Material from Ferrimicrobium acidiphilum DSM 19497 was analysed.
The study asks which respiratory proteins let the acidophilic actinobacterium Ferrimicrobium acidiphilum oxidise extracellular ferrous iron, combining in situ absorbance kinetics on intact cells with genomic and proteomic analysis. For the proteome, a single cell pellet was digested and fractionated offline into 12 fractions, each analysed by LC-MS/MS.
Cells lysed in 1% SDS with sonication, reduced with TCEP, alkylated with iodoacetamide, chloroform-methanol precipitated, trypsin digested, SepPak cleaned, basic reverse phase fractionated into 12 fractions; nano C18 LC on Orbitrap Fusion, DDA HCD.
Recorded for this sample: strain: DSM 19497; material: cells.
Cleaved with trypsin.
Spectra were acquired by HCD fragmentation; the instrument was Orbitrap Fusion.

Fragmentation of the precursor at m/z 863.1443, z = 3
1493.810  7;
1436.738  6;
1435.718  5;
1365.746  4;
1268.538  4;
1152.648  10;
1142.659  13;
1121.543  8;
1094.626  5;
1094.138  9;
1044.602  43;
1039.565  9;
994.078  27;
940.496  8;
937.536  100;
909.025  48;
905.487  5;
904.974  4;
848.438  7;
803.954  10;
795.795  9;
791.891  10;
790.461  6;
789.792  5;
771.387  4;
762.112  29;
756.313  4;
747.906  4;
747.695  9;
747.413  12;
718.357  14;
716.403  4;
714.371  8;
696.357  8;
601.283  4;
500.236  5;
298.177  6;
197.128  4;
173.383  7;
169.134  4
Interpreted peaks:
937.536  y19++
909.025  y18++
1044.602  y21++
762.112  y23+++
994.078  y20++
1142.659  y23++
747.413  y15++
1152.648  y11
803.954  y16++
795.795  y24+++
1094.138  y22++
1039.565  y10
940.496  y9
714.371  b7
696.357  b7-H2O
1493.810  y15
298.177  int. TPV
500.236  b5
716.403  y7
601.283  b6
197.128  int. PV
169.134  int. PV-CO
1365.746  y13
771.387  b8
Putative peptide: SDTPVTLGPIIGANVIVSHGLSVGQR
Reliability: 0.99
Also possible: none found
Mass error: -0.7 ppm; Intensity explained: 79%; Source protein: Macrolide export protein MacA (macA, A0A0D8FQC7); Species: Ferrimicrobium acidiphilum; Observed mass: 2586.411 Da